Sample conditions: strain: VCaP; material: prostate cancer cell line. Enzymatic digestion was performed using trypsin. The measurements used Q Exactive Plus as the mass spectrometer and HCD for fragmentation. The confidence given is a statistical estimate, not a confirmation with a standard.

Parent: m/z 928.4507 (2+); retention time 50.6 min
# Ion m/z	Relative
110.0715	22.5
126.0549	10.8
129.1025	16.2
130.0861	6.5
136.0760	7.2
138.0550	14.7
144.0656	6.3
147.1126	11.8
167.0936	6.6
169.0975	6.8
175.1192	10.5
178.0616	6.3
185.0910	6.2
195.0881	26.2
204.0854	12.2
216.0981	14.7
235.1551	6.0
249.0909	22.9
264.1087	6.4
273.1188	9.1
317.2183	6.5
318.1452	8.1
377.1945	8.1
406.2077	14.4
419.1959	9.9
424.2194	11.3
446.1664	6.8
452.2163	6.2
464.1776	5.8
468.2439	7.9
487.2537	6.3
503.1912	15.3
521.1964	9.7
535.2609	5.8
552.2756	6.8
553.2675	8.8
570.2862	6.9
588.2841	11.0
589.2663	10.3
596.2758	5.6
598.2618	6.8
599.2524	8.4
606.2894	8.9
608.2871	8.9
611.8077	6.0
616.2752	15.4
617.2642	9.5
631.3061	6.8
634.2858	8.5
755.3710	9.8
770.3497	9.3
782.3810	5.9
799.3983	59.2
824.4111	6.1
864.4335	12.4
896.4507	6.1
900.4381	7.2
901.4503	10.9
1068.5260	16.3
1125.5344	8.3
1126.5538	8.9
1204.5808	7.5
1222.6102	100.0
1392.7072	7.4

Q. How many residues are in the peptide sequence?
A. 18 amino acid residues.

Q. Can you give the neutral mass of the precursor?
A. 1854.887 Da [(m/z − 1.00728) × 2].

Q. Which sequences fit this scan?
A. M[Oxidation]TNTGLPGPATPAYSYAK, 99%

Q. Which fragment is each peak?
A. 129.1025 [y1-H2O], 130.0861 [y1-NH3], 136.0760 [imm Y], 147.1126 [y1], 169.0975 [PA internal], 185.0910 [b2-CH4SO], 216.0981 [TN internal], 249.0909 [b2], 273.1188 [NTG internal], 424.2194 [PGPAT internal], 446.1664 [b4-H2O], 464.1776 [b4], 468.2439 [y4], 503.1912 [b5-H2O], 521.1964 [b5], 570.2862 [b6-CH4SO], 606.2894 [a6], 611.8077 [y12^2], 616.2752 [b6-H2O], 617.2642 [b6-NH3], 631.3061 [y5], 634.2858 [b6], 770.3497 [b8-H2O], 782.3810 [y7-NH3], 799.3983 [y7], 896.4507 [parent-CH4SO^2], 900.4381 [y8], 1068.5260 [y10], 1204.5808 [y12-H2O], 1222.6102 [y12], 1392.7072 [y14]

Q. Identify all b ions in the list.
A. b2, b4, b5 and b6.

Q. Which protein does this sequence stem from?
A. CTTNBP2 N-terminal-like protein (CTTNBP2NL, Q9P2B4), residues 330 to 347.

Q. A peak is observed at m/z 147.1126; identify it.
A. The signal at m/z 147.1126 is annotated y1: the last residue (K), charge 1+.

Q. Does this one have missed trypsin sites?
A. No, none.